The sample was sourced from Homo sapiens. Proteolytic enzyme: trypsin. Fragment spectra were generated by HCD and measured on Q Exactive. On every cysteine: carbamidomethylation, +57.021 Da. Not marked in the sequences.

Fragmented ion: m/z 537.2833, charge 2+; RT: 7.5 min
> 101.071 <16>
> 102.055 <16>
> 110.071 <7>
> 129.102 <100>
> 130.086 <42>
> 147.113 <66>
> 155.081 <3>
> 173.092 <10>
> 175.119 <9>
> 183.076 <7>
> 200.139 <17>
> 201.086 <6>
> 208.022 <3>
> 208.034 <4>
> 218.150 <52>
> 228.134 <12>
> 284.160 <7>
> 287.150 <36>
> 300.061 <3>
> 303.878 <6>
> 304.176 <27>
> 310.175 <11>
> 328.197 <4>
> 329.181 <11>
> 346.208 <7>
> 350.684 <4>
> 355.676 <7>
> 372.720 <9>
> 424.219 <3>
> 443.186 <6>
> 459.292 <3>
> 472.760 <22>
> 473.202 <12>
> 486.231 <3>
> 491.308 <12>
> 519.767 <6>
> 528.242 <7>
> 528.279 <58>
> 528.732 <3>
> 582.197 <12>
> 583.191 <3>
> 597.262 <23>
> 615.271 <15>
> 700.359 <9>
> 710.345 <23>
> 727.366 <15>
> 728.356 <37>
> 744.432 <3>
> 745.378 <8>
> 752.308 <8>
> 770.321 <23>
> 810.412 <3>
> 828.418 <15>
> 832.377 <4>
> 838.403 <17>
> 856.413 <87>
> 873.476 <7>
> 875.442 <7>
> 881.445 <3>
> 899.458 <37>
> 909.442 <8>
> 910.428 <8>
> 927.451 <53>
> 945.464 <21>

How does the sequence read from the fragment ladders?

The precursor sits at m/z 537.2833 with charge 2+, so the neutral mass is 1072.552 Da.

y ladder, read from the C-terminal end, beginning with water plus a proton (19.018):
y1 147.113: +128.095 = K
y2 218.150: +71.037 = A
y3 346.208: +128.058 = Q
y4 459.292: +113.084 = L/I
y6 744.432: +285.140 = a gap that could be E + R, or V + W
y7 873.476: +129.044 = E
MH+ exceeds the last y ion by 200.08, corresponding to a gap that could be A + E

Take a proton (1.007) as the start and read the b series from the N-terminus:
b2 201.086: +200.079 = a gap that could be A + E
b4 486.231: +285.145 = a gap that could be E + R, or V + W
b5 615.271: +129.040 = E
b6 728.356: +113.085 = L/I
b7 856.413: +128.057 = Q
b8 927.451: +71.038 = A
From: last b ion; to: whole peptide (MH+ - H2O); difference: 128.10 = K

Across the two ladders, b 486.231 to the complement of y 744.432: 156.10 = R

So far the sequence reads <200.079>ERELQAK, with masses in place of the unread parts. I and L are not distinguished.

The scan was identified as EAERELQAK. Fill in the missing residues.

200.079: EA, 200.080 by calculation
The whole peptide comes to 1072.551 Da, against 1072.552 measured.

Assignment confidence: very strong
Peak assignments:
- Q immonium, 101.071
- a1, 102.055
- y1-H2O, 129.102
- y1-NH3, 130.086
- y1, 147.113
- a2, 173.092
- b2-H2O, 183.076
- y2-H2O, 200.139
- b2, 201.086
- y2, 218.150
- y3-H2O, 328.197
- y3-NH3, 329.181
- y3, 346.208
- b6-H2O++, 355.676
- y6++, 372.720
- y4, 459.292
- y8++, 472.760
- b4, 486.231
- parent-H2O++, 528.279
- b5-H2O, 597.262
- b5, 615.271
- a6, 700.359
- b6-H2O, 710.345
- b6, 728.356
- y6, 744.432
- a7, 828.418
- b7-H2O, 838.403
- b7, 856.413
- y7, 873.476
- a8, 899.458
- b8-H2O, 909.442
- b8-NH3, 910.428
- b8, 927.451